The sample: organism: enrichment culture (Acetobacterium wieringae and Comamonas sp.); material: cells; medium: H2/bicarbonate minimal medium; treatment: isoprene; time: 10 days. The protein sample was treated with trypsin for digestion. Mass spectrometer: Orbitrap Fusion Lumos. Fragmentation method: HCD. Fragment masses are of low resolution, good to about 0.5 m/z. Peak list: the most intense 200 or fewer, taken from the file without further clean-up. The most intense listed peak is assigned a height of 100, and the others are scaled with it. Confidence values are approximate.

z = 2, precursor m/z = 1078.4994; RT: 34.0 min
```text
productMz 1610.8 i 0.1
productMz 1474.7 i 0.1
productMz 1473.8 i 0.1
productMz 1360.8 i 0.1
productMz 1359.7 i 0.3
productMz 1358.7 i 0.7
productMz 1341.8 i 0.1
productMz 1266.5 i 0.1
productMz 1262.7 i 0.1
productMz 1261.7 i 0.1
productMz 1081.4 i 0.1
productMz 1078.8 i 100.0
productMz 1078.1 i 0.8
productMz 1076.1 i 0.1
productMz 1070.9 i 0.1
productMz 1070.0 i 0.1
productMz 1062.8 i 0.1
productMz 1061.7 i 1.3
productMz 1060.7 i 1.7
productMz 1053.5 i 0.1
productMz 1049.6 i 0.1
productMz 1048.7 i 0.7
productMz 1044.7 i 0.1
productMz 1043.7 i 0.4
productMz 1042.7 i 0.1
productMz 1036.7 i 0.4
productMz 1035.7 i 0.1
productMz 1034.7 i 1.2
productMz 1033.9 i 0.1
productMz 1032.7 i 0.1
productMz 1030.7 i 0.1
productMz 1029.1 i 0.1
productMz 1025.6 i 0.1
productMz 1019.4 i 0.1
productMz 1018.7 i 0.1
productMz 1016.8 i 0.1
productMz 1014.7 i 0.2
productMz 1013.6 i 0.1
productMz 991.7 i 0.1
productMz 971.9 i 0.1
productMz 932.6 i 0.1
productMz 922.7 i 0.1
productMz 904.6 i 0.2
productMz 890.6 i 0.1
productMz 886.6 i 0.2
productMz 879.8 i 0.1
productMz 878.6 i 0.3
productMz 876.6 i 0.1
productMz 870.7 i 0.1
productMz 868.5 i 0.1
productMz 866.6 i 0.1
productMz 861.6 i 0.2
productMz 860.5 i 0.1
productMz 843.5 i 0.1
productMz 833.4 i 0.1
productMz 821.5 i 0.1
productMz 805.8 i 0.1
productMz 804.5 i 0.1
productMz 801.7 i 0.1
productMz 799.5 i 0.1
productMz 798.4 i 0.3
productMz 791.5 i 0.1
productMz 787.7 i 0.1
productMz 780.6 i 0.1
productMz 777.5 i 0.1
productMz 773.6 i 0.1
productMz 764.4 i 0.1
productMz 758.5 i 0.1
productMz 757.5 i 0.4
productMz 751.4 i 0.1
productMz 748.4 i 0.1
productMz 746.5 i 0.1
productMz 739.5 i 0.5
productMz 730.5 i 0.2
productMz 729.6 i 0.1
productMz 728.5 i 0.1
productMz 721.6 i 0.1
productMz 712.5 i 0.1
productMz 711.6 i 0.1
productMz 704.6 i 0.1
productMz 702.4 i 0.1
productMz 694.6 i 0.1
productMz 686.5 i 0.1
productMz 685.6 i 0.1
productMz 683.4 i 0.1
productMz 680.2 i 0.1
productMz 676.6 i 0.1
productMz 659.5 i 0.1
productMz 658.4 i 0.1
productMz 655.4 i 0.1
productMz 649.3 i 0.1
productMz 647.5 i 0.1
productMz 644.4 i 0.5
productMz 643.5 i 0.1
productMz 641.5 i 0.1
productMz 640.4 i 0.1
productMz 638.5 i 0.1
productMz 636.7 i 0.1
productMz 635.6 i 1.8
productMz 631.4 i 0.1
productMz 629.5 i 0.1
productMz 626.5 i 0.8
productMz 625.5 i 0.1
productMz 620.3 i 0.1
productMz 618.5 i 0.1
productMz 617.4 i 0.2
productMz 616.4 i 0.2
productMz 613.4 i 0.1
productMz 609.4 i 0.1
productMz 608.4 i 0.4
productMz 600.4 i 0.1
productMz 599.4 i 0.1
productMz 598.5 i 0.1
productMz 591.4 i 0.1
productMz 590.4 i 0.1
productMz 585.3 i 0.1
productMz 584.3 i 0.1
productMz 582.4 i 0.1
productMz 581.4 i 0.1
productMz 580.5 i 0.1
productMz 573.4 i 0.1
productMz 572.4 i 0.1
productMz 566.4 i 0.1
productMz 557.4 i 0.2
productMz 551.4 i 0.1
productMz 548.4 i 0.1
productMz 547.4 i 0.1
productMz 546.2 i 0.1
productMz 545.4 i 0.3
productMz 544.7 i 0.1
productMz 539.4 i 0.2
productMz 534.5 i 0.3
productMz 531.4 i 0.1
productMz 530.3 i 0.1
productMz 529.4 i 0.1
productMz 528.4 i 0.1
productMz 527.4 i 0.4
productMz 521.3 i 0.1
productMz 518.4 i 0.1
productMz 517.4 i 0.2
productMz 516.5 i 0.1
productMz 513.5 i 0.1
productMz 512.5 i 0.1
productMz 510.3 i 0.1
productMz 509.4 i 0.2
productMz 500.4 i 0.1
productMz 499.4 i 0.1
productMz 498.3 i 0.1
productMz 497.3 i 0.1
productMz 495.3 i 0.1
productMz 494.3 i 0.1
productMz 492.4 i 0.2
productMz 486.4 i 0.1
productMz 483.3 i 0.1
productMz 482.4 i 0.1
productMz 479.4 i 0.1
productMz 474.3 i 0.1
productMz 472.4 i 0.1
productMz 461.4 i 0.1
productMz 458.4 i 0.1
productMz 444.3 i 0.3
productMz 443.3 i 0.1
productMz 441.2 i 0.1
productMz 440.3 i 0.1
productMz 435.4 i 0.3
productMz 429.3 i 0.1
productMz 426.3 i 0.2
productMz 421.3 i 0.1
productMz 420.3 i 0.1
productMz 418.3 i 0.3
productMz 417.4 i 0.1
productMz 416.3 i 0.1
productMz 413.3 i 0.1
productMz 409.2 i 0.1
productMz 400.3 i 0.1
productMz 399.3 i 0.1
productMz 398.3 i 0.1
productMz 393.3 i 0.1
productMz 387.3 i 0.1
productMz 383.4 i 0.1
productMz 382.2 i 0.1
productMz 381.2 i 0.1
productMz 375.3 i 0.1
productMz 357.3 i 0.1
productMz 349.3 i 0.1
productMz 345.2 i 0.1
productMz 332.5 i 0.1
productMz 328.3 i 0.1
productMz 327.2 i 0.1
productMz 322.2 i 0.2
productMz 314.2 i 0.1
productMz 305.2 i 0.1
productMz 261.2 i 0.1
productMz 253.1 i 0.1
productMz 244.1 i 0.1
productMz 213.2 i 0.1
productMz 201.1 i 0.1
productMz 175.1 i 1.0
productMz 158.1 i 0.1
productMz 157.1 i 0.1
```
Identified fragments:
y1-H2O 157.1
y1-NH3 158.1
y1 175.1
y4-NH3 443.3
y6-H2O 658.4
y6 676.6
y7 777.5
b7 798.4
b7 M+1 799.5
y15-H2O++ 861.6
y8 890.6
y9 1018.7
b9 1081.4
y11 1261.7
b11 1266.5
y12 1358.7
y12 M+1 1359.7
y13 1473.8
y13 M+1 1474.7
Rank 1: VDSDEHDPWGQITESATIR
Estimated confidence: 0.90
Elemental formula: C91H138N26O35 | Monoisotopic mass: 2154.9818 Da | Error: +1.1 ppm | Intensity explained: 3% | Bond coverage: 9 of 18 | Stretches of unproven order: V1-H6, E14-I18